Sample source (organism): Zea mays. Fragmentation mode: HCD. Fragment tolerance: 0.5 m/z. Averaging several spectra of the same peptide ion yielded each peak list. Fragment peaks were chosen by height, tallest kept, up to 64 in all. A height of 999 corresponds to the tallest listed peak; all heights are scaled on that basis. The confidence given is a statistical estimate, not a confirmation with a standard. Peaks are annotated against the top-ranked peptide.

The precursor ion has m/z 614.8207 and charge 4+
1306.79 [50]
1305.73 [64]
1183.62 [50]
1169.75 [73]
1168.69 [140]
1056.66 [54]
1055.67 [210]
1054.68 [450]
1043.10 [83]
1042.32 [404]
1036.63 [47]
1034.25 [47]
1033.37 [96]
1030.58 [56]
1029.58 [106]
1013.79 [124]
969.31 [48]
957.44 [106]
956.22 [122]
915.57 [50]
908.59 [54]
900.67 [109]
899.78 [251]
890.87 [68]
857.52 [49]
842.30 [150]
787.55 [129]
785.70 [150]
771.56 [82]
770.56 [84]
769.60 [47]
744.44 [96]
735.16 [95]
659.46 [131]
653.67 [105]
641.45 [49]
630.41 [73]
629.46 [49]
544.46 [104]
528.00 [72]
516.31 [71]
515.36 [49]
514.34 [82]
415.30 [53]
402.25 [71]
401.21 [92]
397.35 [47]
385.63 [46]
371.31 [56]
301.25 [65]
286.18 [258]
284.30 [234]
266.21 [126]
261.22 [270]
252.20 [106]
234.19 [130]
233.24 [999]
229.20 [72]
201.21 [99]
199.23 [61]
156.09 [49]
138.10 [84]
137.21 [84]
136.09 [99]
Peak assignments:
136.09  immonium Y
199.23  y3²⁺
233.24  a2
261.22  b2
266.21  y2-H2O
284.30  y2
397.35  y3
528.00  y9²⁺
544.46  y4
653.67  y11²⁺
659.46  y5 or b6
735.16  y12²⁺
769.60  y6-H2O
785.70  y13²⁺
787.55  y6
842.30  y14²⁺
899.78  y15²⁺ or b16²⁺
956.22  y16²⁺
1013.79  y17²⁺
1036.63  y9-H2O
1042.32  y18²⁺
1054.68  y9
1055.67  y9 iso1
1168.69  y10
1169.75  y10 iso1
1305.73  y11
1306.79  y11 iso1
Rank 1: FIIGDLDLTYHNPGIQDFIHK
Confidence in the match: confident
Formula: C115H170N28O32 | Matched intensity: 62% | Backbone bonds with an ion: 14 of 20